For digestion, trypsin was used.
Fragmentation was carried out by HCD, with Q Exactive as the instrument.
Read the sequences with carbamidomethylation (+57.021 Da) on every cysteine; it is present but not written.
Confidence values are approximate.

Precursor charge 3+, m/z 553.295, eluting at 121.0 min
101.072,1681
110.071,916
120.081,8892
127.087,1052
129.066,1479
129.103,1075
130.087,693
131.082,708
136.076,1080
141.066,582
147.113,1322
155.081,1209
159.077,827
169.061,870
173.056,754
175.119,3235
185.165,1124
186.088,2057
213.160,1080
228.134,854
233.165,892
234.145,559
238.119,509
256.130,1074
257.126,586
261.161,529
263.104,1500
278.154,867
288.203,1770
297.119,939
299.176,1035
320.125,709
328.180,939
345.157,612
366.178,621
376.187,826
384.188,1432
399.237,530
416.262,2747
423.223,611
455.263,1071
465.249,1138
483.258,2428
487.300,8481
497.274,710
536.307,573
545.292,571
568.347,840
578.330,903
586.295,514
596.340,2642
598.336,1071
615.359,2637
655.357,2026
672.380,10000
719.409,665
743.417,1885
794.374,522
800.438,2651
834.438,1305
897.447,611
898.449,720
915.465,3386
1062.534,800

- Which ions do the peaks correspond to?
  y1 +R 175.12, y2 +L 288.20, y3 +Q 416.26, y4 +A 487.30, y5 +Q 615.36, y6 +G 672.38, y8 +GA 800.44, y10 +FD 1062.53, b2 +GP 155.08, b3 +T 256.13, b5 +GA 384.19, b6 +V 483.26, b7 +L 596.34, b8 +F 743.42, b10 +DG 915.47, y3-NH3 399.24, y5-NH3 598.34, y6-NH3 655.36, y6-NH3++ 328.18, b3-H2O 238.12, b5-H2O 366.18, b6-H2O 465.25, b7-H2O 578.33, b10-H2O 897.45, a2 127.09, a3 228.13, a6 455.26, a7 568.35, int. GA 129.07, int. TG-CO 131.08, int. TG-H2O 141.07, int. TG 159.08, int. DG 173.06, int. VL-CO 185.17, int. GQ 186.09, int. VL 213.16, int. LF-CO 233.17, int. AGQ 257.13, int. LF 261.16, int. FD 263.10, int. FDG 320.13, int. LFD 376.19, immonium Q 101.07, immonium F 120.08

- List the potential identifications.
  GPTGAVLFDGAGQAQLR
Estimated probability: 99%

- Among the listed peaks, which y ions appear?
  y1, y2, y3, y4, y5, y6, y8 and y10.

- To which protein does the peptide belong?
  Major vault protein (MVP, Q5ZMI4, Gallus gallus), residues 66 to 82 (other genes whose proteins hold it: 1).